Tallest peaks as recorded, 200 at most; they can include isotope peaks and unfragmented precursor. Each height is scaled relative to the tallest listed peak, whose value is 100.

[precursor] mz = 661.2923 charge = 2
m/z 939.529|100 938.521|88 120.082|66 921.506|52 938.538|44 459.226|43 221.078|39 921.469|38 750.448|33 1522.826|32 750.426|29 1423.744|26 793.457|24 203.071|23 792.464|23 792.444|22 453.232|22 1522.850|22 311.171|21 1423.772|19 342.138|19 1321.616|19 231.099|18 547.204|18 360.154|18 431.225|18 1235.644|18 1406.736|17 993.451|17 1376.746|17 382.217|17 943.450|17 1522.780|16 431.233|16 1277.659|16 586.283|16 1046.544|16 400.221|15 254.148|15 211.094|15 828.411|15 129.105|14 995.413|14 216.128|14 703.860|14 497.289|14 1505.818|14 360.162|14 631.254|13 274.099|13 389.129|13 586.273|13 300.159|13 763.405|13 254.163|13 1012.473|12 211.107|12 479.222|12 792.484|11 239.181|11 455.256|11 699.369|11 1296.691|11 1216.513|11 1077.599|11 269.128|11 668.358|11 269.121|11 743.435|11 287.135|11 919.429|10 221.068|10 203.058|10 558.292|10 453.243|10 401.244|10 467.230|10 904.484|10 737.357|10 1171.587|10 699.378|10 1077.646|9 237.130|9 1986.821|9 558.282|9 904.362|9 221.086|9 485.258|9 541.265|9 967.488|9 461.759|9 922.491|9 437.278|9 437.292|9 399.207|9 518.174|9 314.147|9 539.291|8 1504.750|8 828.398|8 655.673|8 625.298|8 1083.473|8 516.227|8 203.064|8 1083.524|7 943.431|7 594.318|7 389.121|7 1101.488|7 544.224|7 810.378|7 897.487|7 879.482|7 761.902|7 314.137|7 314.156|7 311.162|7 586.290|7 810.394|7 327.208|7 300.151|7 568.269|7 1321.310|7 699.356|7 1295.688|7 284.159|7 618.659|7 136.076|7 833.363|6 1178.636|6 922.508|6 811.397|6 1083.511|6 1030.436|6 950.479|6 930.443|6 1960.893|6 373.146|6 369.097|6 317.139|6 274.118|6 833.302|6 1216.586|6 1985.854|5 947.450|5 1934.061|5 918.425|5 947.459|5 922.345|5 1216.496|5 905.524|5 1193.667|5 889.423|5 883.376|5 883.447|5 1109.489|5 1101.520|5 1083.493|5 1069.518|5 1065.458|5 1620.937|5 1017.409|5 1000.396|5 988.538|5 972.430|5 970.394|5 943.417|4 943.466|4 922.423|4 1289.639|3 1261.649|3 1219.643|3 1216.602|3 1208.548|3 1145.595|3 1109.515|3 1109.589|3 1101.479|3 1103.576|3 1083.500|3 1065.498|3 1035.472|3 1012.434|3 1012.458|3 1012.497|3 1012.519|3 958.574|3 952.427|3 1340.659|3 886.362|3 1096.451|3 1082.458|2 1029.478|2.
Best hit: AGASLADLEDSADS (prob. 90%)
Chemical formula: C52H84N14O26 | Monoisotopic mass: 1320.5681 Da | Mass error: +1.5 ppm | Bonds covered: 7 of 13 | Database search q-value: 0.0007 | Observed mass: 1320.570 Da
Marked peaks:
- y2, 221.078
- b4, 287.135
- b5, 400.221
- b7, 586.283
- b8, 699.369
- b9, 828.411
- b10, 943.450
- b12, 1101.520
- y2-H2O, 203.064
- y3-H2O, 274.099
- y9-H2O, 904.362
- b4-H2O, 269.121
- b6-H2O, 453.243
- b7-H2O, 568.269
- b9-H2O, 810.394
- b11-H2O, 1012.473
- b12-H2O, 1083.500
- a7, 558.292
- b9-H2O iso1, 811.397

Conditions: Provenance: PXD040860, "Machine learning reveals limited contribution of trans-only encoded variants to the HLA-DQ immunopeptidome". The sample analysed here came from Homo sapiens. Sample conditions: run type: fraction series; strain: IHW09084; material: HLA-homozygous B lymphoblastoid cells; medium: RPMI with 15% fetal bovine serum and sodium pyruvate; extract: HLA-DQ-bound peptides (SPVL3 antibody affinity eluate); fraction: RP-HPLC fraction 21. Undigested sample; no protease applied. Recorded on TripleTOF 5600.